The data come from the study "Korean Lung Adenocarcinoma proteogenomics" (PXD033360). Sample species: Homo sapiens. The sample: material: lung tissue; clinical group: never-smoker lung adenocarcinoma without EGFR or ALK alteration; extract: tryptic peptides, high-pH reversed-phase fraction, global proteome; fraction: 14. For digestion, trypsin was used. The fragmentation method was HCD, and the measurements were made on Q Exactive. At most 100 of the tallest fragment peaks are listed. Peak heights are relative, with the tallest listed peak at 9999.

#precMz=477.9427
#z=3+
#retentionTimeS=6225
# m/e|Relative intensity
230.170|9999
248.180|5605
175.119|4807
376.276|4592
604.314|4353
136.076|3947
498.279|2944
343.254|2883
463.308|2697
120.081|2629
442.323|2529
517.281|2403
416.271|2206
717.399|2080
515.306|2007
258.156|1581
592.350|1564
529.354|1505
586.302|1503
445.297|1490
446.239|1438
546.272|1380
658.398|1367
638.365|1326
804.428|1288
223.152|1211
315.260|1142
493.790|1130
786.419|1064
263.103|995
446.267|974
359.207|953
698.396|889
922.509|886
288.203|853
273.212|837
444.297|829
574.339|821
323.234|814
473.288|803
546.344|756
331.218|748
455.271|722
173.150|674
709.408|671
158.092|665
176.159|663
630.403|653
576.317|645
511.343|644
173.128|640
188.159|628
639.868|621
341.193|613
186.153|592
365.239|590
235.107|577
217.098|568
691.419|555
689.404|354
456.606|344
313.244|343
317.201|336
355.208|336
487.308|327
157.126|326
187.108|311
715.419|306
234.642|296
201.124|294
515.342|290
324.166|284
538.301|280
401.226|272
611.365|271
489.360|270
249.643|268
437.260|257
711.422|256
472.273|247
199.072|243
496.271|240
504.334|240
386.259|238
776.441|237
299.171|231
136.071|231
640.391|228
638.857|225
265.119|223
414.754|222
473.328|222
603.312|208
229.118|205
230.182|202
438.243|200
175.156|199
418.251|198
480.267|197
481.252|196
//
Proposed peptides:
1. (+229.16)-TDASLSLPSRR, firm
Modifications: a TMT 6/10/11-plex tag on the N-terminus; Calculated monoisotopic mass: 1430.8044 Da; Bond coverage: 9 of 10; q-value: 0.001; From protein: Caldesmon (CALD1, Q05682); Neutral mass: 1430.806 Da; Termini: one end was not made by the enzyme
Peaks accounted for:
| m/z | ion |
|---|---|
| 175.119 | y1 |
| 418.251 | y3 |
| 515.306 | y4 |
| 258.156 | y4++ |
| 715.419 | y6 |
| 414.754 | y7++ |
| 493.790 | y9++ |
| 331.218 | b1 |
| 446.239 | b2 |
| 517.281 | b3 |
| 604.314 | b4 |
| 717.399 | b5 |
| 804.428 | b6 |
| 158.092 | y1-NH3 |
| 401.226 | y3-NH3 |
| 498.279 | y4-NH3 |
| 249.643 | y4-NH3++ |
| 611.365 | y5-NH3 |
| 698.396 | y6-NH3 |
| 586.302 | b4-H2O |
| 786.419 | b6-H2O |
| 576.317 | a4 |
| 689.404 | a5 |
| 341.193 | int(PSR) |
| 230.170 | cleaved tag |